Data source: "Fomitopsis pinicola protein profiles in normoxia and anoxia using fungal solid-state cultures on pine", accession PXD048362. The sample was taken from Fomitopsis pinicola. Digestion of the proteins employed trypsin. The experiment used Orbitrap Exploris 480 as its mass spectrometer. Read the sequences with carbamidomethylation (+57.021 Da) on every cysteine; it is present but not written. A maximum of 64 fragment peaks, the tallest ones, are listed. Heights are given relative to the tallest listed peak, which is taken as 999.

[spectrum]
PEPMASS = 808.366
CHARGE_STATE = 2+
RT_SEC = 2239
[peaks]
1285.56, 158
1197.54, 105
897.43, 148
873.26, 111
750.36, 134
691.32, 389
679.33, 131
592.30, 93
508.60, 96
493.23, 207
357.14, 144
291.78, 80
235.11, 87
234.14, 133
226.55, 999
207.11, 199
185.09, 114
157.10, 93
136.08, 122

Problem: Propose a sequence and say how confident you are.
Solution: YAPSGDQFASVGSDSK - 0.99

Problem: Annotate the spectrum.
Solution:
| m/z | ion |
|---|---|
| 136.08 | imm. Y |
| 157.10 | internal VG |
| 185.09 | internal PS |
| 207.11 | a2 |
| 234.14 | y2 |
| 235.11 | b2 |
| 357.14 | internal PSGD |
| 493.23 | y5 |
| 592.30 | y6 |
| 679.33 | y7 |
| 691.32 | y14^2 |
| 750.36 | y8 |
| 897.43 | y9 |
| 1197.54 | y12 |

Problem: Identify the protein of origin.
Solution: Anaphase-promoting complex subunit 4-like WD40 domain-containing protein (FOMPIDRAFT_1023695, S8FGL1, Fomitopsis schrenkii), residues 195 to 210.

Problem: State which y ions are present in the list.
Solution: y2, y5, y6, y7, y8, y9, y12 and y14.

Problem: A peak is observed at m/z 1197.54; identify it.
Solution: m/z 1197.54 is due to y12, that is, the last 12 residues (GDQFASVGSDSK), charge 1+.